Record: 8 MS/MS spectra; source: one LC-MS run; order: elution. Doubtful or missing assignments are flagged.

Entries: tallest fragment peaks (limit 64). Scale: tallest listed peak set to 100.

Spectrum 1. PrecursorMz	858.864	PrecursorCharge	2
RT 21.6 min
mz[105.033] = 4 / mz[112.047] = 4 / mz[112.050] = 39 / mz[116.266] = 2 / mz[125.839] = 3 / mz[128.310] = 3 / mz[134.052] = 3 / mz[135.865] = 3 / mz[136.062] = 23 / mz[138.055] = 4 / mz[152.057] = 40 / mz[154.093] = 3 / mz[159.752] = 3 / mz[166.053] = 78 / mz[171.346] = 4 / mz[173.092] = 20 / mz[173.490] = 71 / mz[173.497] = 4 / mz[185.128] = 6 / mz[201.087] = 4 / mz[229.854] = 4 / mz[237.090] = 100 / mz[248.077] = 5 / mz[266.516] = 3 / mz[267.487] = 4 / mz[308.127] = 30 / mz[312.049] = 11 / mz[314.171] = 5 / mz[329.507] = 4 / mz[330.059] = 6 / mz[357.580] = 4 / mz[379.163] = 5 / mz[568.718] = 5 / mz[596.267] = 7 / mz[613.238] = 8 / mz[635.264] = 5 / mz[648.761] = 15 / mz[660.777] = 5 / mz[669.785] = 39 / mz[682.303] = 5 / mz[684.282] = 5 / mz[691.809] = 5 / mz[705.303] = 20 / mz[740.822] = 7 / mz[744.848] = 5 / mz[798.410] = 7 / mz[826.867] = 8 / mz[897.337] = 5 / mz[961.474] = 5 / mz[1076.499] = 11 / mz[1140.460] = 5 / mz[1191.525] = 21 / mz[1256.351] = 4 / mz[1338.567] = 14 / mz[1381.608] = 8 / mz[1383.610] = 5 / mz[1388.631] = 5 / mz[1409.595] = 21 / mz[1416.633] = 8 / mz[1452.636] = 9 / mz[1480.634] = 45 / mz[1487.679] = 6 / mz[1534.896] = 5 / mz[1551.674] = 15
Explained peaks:
m/z 185.13: b2
m/z 308.13: y3
m/z 314.17: b3
m/z 379.16: y4
m/z 596.27: b10²⁺
m/z 660.78: b11-H2O²⁺
m/z 669.79: b11²⁺
m/z 705.30: b12²⁺
m/z 798.41: b7
m/z 826.87: parent-CH4SO²⁺
m/z 961.47: b8
m/z 1076.50: b9
m/z 1140.46: y10-CH4SO
m/z 1191.53: b10
m/z 1338.57: b11
m/z 1381.61: a12
m/z 1409.60: b12
Possible sequences:
#1 LAEQAERYDDM(ox)ASAM: fairly high
#2 LAEQAERYDDMSAAM(ox): very low
Modified residues: oxidation on M11
Protein match: 14-3-3 protein eta (YWHAH, Q04917)
Taxon: Homo sapiens

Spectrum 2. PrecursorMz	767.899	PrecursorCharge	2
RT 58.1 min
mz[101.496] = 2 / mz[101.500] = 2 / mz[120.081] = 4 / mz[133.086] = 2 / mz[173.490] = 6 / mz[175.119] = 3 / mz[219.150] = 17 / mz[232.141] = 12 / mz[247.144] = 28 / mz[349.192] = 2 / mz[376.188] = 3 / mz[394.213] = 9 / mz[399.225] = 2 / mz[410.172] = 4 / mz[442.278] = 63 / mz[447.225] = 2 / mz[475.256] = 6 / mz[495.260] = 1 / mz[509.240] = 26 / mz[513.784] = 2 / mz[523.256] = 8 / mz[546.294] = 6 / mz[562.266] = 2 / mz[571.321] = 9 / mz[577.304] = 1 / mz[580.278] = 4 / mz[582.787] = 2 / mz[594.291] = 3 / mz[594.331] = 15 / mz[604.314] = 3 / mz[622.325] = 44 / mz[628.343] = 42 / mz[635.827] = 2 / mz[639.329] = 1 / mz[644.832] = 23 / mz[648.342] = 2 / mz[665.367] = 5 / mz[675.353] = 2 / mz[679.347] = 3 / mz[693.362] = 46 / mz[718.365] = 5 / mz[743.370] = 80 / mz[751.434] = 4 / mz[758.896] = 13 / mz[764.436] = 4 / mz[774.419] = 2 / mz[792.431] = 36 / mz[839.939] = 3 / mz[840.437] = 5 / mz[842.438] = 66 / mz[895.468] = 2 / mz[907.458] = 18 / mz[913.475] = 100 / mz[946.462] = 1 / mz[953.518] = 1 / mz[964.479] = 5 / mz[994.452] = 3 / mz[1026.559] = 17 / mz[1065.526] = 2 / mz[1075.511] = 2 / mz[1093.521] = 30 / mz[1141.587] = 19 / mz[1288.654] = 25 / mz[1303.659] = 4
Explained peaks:
m/z 120.08: immonium F
m/z 175.12: y1
m/z 219.15: a2
m/z 232.14: y2
m/z 247.14: b2
m/z 376.19: internal-FDI
m/z 394.21: b3
m/z 399.23: internal-DIAV
m/z 410.17: internal-FFD
m/z 442.28: y4
m/z 447.23: internal-FDIA
m/z 509.24: b4
m/z 513.78: y10²⁺
m/z 523.26: internal-FFDI
m/z 571.32: y5
m/z 594.33: a5
m/z 604.31: b5-H2O
m/z 622.33: b5
m/z 628.34: y6
m/z 635.83: y12-H2O²⁺
m/z 644.83: y12²⁺
m/z 665.37: a6
m/z 675.35: b6-H2O
m/z 693.36: b6
m/z 718.37: y13²⁺
m/z 743.37: y7
m/z 758.90: parent-H2O²⁺
m/z 764.44: a7
m/z 774.42: b7-H2O
m/z 792.43: b7
m/z 842.44: y8
m/z 895.47: y9-H2O
m/z 907.46: b8
m/z 913.48: y9
m/z 946.46: b9-H2O
m/z 964.48: b9
m/z 1026.56: y10
m/z 1065.53: a10
m/z 1075.51: b10-H2O
m/z 1093.52: b10
m/z 1141.59: y11
m/z 1288.65: y12
m/z 1303.66: b12
Possible sequences:
#1 VFFDIAVDGEPLGR: high
Modified residues: none
Protein match: Peptidyl-prolyl cis-trans isomerase A (PPIA, P62937)
Taxon: Homo sapiens

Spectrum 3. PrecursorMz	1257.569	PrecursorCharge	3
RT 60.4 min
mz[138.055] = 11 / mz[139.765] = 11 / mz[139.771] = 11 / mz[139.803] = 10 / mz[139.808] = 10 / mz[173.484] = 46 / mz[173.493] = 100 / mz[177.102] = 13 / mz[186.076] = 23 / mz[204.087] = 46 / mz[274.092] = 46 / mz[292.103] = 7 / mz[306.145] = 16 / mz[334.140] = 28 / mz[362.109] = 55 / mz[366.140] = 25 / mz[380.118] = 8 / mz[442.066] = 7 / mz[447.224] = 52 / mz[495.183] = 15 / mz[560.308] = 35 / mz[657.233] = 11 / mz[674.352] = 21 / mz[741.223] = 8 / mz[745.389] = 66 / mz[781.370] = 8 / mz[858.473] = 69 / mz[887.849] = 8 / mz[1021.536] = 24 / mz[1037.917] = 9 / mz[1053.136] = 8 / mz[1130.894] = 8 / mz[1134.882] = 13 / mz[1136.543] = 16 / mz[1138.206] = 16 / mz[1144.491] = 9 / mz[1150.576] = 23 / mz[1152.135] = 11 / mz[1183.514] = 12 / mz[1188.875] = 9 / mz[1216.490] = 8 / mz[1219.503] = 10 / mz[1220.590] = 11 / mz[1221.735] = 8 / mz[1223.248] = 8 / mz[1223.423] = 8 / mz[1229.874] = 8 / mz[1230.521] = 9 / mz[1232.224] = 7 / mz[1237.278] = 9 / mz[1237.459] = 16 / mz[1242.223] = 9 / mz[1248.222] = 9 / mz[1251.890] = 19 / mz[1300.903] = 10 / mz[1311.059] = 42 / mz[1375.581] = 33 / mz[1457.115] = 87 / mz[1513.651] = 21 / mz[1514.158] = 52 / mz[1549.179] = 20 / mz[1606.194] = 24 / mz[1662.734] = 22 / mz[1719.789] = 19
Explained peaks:
m/z 177.10: a1
m/z 306.15: a2
m/z 334.14: b2
m/z 447.22: b3
m/z 560.31: b4
m/z 674.35: b5
m/z 745.39: b6
m/z 858.47: b7
m/z 1021.54: b8
m/z 1150.58: b9
m/z 1251.89: parent-NH3³⁺
m/z 1311.06: y21²⁺
m/z 1375.58: y22²⁺
m/z 1457.12: y23²⁺
m/z 1513.65: y24²⁺
m/z 1514.16: y24²⁺ iso1
m/z 1549.18: y25²⁺
m/z 1606.19: y26²⁺
m/z 1662.73: y27²⁺
Possible sequences:
#1 (cam)-FEIINAIYEPTEEEC(cam)EWKPDEEDEISEELK: low

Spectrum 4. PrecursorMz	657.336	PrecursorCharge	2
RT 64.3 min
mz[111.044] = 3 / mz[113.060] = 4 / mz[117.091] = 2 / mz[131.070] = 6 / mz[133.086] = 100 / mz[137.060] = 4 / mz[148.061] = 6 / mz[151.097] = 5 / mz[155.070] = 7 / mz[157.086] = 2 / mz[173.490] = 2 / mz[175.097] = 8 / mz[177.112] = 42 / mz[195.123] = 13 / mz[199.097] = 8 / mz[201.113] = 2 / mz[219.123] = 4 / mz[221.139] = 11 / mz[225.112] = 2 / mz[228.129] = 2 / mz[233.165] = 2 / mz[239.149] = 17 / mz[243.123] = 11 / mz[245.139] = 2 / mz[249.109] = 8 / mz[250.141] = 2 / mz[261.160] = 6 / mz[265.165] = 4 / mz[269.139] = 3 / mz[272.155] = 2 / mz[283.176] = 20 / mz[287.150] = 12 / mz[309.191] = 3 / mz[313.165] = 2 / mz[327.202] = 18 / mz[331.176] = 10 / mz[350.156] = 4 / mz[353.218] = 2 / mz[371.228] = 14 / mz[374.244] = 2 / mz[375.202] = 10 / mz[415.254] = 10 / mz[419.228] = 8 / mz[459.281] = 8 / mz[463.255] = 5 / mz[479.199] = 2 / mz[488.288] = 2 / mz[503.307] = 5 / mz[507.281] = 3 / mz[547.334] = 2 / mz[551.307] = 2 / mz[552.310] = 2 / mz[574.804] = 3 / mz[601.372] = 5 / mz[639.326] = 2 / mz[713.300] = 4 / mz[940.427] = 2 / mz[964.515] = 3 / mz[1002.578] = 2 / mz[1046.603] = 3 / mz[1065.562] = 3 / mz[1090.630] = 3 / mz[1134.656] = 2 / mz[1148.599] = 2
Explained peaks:
m/z 148.06: y1
m/z 233.17: a2
m/z 249.11: y2
m/z 261.16: b2
m/z 350.16: y3
m/z 374.24: b3
m/z 479.20: y4
m/z 488.29: b5
m/z 601.37: b6
m/z 713.30: y6
m/z 940.43: y9
m/z 964.52: b9
m/z 1065.56: b10
m/z 1148.60: b11-H2O
Possible sequences:
#1 LFIGGLSFETTE: fairly high
Modified residues: none
Protein match: Heterogeneous nuclear ribonucleoproteins A2/B1 (HNRNPA2B1, P22626)
Taxon: Homo sapiens

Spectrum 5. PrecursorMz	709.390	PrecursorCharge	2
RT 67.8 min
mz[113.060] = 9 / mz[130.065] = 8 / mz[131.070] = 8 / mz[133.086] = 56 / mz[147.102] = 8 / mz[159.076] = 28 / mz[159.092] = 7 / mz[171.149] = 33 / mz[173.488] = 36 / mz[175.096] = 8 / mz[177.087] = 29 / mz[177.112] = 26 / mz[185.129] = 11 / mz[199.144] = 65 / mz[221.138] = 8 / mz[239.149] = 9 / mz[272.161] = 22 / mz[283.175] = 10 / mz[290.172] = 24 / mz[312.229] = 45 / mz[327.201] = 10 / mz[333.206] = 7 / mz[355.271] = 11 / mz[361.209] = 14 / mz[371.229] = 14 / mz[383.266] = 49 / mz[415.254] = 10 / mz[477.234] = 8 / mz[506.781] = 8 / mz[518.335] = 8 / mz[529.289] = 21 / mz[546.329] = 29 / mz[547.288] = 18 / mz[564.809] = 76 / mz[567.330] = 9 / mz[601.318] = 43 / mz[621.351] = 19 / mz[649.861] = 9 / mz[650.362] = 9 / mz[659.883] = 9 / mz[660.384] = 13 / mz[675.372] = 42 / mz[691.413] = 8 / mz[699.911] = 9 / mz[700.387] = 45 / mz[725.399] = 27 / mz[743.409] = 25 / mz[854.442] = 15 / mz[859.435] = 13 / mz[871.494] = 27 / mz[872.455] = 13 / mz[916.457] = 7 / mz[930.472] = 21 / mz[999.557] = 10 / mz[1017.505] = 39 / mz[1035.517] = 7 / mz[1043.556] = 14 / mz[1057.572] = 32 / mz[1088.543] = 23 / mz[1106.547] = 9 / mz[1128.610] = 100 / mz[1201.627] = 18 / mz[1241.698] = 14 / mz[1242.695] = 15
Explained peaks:
m/z 159.08: y2-H2O
m/z 159.09: immonium W
m/z 171.15: a2
m/z 177.09: y2
m/z 185.13: internal-LA
m/z 199.14: b2
m/z 272.16: y3-H2O
m/z 290.17: y3
m/z 312.23: b3
m/z 355.27: a4
m/z 361.21: y4
m/z 383.27: b4
m/z 477.23: internal-LAYE
m/z 518.34: a5
m/z 546.33: b5
m/z 547.29: y5
m/z 567.33: internal-PVWAI
m/z 675.37: b6
m/z 700.39: parent-H2O²⁺
m/z 725.40: y7-H2O
m/z 743.41: y7
m/z 854.44: y8-H2O
m/z 871.49: b8
m/z 872.46: y8
m/z 1017.51: y9-H2O
m/z 1035.52: y9
m/z 1057.57: b9
m/z 1088.54: y10-H2O
m/z 1106.55: y10
m/z 1128.61: b10
m/z 1201.63: y11-H2O
m/z 1241.70: b11
m/z 1242.70: b11 iso1
Possible sequences:
#1 VVLAYEPVWAIGT: high
Modified residues: none
Protein match: Triosephosphate isomerase (TPI1, P60174)
Taxon: Homo sapiens

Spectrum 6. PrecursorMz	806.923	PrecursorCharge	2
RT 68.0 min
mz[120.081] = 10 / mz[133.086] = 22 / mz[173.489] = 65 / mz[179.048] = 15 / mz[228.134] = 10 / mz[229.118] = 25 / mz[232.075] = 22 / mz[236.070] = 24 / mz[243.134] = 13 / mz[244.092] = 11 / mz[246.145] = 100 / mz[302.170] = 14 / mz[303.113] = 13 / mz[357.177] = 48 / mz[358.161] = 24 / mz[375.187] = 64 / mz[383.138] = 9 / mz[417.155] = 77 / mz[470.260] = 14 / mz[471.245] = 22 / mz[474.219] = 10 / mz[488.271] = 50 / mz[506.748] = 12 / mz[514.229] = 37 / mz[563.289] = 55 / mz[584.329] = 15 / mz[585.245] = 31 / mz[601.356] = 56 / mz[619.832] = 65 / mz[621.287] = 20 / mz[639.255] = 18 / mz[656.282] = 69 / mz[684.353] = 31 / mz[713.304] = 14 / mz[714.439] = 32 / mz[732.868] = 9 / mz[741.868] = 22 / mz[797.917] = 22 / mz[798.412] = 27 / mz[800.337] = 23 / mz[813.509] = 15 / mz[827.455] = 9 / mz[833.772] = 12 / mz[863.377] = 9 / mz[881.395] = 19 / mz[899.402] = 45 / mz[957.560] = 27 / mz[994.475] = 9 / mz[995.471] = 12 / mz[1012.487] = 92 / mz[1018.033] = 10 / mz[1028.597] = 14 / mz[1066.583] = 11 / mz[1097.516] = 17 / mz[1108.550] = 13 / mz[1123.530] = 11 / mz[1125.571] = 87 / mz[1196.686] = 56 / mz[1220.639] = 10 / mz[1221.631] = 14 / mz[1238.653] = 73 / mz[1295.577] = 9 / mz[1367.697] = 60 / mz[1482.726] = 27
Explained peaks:
m/z 228.13: y2-H2O
m/z 229.12: y2-NH3
m/z 232.08: b2
m/z 243.13: internal-LE
m/z 244.09: internal-EN
m/z 246.15: y2
m/z 303.11: b3
m/z 357.18: y3-H2O
m/z 358.16: y3-NH3
m/z 375.19: y3
m/z 417.16: b4
m/z 470.26: y4-H2O
m/z 471.25: y4-NH3
m/z 488.27: y4
m/z 584.33: y5-NH3
m/z 585.25: b6
m/z 601.36: y5
m/z 639.26: b7-NH3
m/z 656.28: b7
m/z 713.30: b8
m/z 714.44: y6
m/z 797.92: parent-H2O²⁺
m/z 798.41: parent-NH3²⁺
m/z 800.34: b9
m/z 813.51: y7
m/z 881.40: b10-H2O
m/z 899.40: b10
m/z 957.56: y9
m/z 994.48: b11-H2O
m/z 1012.49: b11
m/z 1028.60: y10
m/z 1108.55: b12-NH3
m/z 1125.57: b12
m/z 1196.69: y12
m/z 1220.64: b13-H2O
m/z 1221.63: b13-NH3
m/z 1238.65: b13
m/z 1367.70: b14
Possible sequences:
#1 AC(cam)ANPAAGSVILLENL: high
Modified residues: carbamidomethylation on C2
Protein match: Phosphoglycerate kinase 1 (PGK1, P00558)
Taxon: Homo sapiens

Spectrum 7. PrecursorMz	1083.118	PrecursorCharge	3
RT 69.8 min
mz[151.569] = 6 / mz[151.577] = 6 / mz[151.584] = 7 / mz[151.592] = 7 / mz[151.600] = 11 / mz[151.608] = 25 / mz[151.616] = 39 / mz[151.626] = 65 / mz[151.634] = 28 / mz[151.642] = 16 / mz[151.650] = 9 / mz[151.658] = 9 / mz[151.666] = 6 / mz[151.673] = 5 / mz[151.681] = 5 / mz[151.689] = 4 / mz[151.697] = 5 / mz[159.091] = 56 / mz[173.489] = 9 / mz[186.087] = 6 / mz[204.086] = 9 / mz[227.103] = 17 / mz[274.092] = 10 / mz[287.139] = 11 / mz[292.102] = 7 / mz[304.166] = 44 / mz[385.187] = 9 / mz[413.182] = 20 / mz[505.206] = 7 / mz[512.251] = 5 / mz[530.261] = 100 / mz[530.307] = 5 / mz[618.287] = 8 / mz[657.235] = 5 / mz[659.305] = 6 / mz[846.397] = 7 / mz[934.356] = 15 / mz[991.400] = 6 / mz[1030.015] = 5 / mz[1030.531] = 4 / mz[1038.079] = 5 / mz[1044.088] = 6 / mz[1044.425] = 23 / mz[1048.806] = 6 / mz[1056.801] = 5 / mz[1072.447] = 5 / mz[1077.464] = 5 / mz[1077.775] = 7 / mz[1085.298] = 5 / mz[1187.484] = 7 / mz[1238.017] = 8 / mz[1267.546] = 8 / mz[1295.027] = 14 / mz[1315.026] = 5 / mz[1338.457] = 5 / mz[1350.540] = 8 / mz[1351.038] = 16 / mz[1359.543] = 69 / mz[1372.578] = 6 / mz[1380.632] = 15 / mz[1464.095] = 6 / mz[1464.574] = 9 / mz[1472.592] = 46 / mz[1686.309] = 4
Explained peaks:
m/z 159.09: immonium W
m/z 186.09: b2
m/z 227.10: internal-EP
m/z 304.17: y2
m/z 413.18: internal-PEW
m/z 505.21: b5
m/z 512.25: y4-H2O
m/z 530.26: y4
m/z 618.29: b6
m/z 659.31: y5
m/z 846.40: b8
m/z 934.36: y16²⁺
m/z 1267.55: b11
m/z 1295.03: b23²⁺
m/z 1350.54: b24-H2O²⁺
m/z 1351.04: b24-NH3²⁺
m/z 1359.54: b24²⁺
m/z 1380.63: b12
m/z 1472.59: b26²⁺
Possible sequences:
#1 NADGFIDLEEYIGDM(ox)YSHDGNTDEPEWV: fairly high
Modified residues: oxidation on M15
Protein match: Calumenin (CALU, O43852)
Taxon: Homo sapiens

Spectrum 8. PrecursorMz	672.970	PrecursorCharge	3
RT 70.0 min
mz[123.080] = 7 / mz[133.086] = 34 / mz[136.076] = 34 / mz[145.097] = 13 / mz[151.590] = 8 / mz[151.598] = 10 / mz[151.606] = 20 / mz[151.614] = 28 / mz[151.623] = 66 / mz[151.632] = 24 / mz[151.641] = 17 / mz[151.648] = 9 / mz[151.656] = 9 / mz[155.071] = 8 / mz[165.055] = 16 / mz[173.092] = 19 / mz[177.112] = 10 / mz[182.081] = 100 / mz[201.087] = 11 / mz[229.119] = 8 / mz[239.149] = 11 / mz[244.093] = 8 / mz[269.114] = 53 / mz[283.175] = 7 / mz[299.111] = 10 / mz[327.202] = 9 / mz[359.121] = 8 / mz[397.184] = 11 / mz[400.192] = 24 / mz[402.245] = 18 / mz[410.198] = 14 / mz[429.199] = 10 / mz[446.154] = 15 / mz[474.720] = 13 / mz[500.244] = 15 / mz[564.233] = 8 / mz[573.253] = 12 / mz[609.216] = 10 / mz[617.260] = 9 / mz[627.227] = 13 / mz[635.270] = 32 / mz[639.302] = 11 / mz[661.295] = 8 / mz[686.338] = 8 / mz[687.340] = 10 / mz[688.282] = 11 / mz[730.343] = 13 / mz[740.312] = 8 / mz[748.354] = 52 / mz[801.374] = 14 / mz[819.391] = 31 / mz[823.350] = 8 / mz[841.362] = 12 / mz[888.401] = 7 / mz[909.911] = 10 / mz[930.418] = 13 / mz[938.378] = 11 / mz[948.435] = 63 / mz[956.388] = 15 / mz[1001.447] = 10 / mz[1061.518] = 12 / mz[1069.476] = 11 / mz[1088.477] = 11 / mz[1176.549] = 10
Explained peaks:
m/z 136.08: immonium Y
m/z 145.10: a2
m/z 173.09: b2
m/z 182.08: y1
m/z 201.09: internal-EA
m/z 229.12: internal-LD
m/z 244.09: internal-NE
m/z 269.11: y2
m/z 359.12: internal-NED
m/z 429.20: internal-DEAI
m/z 446.15: internal-NEDS
m/z 564.23: b5
m/z 609.22: y5-H2O
m/z 617.26: b6-H2O
m/z 627.23: y5
m/z 635.27: b6
m/z 730.34: b7-H2O
m/z 740.31: y6
m/z 748.35: b7
m/z 801.37: b8-H2O
m/z 819.39: b8
m/z 823.35: y7-H2O
m/z 841.36: y7
m/z 930.42: b9-H2O
m/z 938.38: y8-H2O
m/z 948.44: b9
m/z 956.39: y8
m/z 1061.52: b10
m/z 1069.48: y9
m/z 1176.55: b11
Possible sequences:
#1 TAFDEAIAELDTLNEDSY: high
Modified residues: none
Protein match: 14-3-3 protein theta (YWHAQ, P27348)
Taxon: Homo sapiens

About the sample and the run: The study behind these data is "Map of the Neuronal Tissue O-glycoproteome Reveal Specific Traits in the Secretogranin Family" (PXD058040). Organism: Homo sapiens. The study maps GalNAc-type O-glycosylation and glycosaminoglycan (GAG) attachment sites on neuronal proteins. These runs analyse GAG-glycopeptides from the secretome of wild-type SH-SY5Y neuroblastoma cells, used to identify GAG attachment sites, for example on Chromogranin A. Conditions of this sample: strain: SH-SY5Y; material: conditioned culture medium (secretome); genotype: wild type; medium: serum-free RPMI. Digested with trypsin. Fragment spectra were generated by HCD and measured on Orbitrap Fusion.